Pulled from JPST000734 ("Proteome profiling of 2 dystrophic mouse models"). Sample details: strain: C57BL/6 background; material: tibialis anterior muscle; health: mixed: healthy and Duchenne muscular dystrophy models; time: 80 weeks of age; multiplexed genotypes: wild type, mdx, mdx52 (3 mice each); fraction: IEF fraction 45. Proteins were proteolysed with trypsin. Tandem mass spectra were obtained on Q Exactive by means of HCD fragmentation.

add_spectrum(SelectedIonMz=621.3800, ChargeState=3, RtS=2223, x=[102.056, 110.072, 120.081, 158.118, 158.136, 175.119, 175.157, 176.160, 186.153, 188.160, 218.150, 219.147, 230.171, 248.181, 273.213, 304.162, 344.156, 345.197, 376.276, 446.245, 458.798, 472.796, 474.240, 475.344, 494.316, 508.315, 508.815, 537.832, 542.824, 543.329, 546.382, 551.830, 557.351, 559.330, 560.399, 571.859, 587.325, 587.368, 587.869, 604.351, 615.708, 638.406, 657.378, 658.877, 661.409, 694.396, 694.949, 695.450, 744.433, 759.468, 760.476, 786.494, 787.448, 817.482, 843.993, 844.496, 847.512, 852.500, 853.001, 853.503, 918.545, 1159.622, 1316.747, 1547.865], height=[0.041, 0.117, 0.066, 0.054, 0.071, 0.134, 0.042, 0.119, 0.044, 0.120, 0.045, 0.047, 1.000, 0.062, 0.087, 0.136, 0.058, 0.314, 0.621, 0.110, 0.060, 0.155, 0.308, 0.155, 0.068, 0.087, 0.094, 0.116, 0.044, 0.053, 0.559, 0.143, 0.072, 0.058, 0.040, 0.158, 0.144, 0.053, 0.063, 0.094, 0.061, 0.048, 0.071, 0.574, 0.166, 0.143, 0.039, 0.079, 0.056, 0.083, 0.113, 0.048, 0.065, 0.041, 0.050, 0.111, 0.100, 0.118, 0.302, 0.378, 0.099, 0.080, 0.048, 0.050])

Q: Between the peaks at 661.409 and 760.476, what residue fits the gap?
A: The distance between the peaks is 99.067, which fits the residue mass of valine (V), 99.068.

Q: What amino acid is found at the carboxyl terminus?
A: It is lysine (K).

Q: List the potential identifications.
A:
1) (+229.16)-DELK(+229.16)ASVDAVK(+229.16) 99%

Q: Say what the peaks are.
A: 376.276 y1 | 475.344 y2 | 546.382 y3 | 661.409 y4 | 760.476 y5 | 847.512 y6 | 918.545 y7 | 638.406 y8^2 | 694.949 y9^2 | 759.468 y10^2 | 345.197 b1 | 474.240 b2 | 587.325 b3 | 472.796 b4^2 | 508.315 b5^2 | 551.830 b6^2 | 1316.747 b8 | 658.877 b8^2 | 694.396 b9^2 | 542.824 b6-H2O^2 | 446.245 a2 | 559.330 a3 | 615.708 prec-NH3^3 | 102.056 E immonium | 230.171 intact tag | 508.815 b5^2+i | 543.329 b6-H2O^2+i